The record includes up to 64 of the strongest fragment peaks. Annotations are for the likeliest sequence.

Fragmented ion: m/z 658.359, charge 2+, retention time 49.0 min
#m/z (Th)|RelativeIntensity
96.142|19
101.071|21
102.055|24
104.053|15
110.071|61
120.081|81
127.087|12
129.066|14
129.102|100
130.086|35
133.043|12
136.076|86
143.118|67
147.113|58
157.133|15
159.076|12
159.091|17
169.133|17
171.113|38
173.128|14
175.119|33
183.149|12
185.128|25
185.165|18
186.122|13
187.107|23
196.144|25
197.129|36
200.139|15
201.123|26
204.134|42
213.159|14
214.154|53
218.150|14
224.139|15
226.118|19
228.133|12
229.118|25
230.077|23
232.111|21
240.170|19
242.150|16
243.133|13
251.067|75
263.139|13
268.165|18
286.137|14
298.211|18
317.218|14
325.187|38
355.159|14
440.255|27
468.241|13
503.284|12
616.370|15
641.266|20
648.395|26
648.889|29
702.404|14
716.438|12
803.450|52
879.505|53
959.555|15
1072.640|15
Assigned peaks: 147.11 is y1 | 702.40 is y6 | 803.45 is y7 | 171.11 is b2 | 286.14 is b3 | 129.10 is y1-H2O | 130.09 is y1-NH3 | 143.12 is a2 | 102.06 is E immonium
Best candidate: GLDNITVEDLVK
Certainty: good
Modified residues: none; Elemental formula: C57H98N14O21; Cleavages seen: 5 of 11; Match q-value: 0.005; Residues whose order the peaks leave open: G1-L2, N4-I5, V7-V11

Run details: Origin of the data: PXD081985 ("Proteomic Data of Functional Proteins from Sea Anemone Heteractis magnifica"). Conditions of this sample: organism: Heteractis magnifica; material: tentacle tissue. The proteins underwent trypsin digestion. Acquisition details: instrument Q Exactive, fragmentation HCD.